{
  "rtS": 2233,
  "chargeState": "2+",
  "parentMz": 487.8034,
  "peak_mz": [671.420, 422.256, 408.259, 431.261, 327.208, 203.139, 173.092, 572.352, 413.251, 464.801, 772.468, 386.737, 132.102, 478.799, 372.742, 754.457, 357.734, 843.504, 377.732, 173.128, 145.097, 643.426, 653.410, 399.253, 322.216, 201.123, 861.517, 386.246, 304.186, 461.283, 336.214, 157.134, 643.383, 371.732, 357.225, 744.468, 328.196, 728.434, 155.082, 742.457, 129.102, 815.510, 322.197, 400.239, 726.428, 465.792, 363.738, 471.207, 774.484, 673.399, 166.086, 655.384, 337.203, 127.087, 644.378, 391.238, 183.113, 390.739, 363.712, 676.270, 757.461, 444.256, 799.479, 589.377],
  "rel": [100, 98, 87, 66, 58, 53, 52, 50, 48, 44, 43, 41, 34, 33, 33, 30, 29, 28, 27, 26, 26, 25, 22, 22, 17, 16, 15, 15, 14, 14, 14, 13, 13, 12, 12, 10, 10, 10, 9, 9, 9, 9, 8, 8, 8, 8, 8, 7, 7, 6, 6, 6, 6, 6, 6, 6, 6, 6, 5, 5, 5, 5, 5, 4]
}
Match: SLRSKVTAI
Reliability: 0.98
Modified residues: none; Theoretical neutral mass: 973.5920 Da; Mass error: +0.2 ppm; Intensity explained: 63%; Bonds covered: 7 of 8; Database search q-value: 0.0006; Protein match: BET1 homolog (BET1, O15155); Stretches of unproven order: S1-L2
Ion assignments:
y1: 132.102
TA-CO internal: 145.097
TA-H2O internal: 155.082
TA internal: 173.092
a2: 173.128
b2-H2O: 183.113
b2: 201.123
y2: 203.139
y3: 304.186
b6-H2O++: 327.208
b6++: 336.214
b3: 357.225
b7-H2O++: 377.732
b7++: 386.737
b8-H2O++: 413.251
b8++: 422.256
b4: 444.256
parent-H2O++: 478.799
b5: 572.352
a6: 643.426
b6-H2O: 653.410
b6: 671.420
a7: 744.468
b7-H2O: 754.457
y7-NH3: 757.461
b7: 772.468
y7: 774.484
a8: 815.510
b8: 843.504

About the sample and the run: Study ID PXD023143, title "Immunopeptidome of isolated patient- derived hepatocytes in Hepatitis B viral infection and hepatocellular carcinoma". The sample was prepared from Homo sapiens. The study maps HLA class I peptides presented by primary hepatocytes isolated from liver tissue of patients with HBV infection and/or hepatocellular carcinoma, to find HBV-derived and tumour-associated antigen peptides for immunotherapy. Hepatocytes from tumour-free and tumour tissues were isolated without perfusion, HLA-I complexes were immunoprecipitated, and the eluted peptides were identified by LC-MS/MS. Sample details: extract: HLA-I bound peptides (immunoprecipitation). Protease treatment was omitted before the peptides were measured. The spectra come from Orbitrap Fusion Lumos, and fragmentation was by HCD.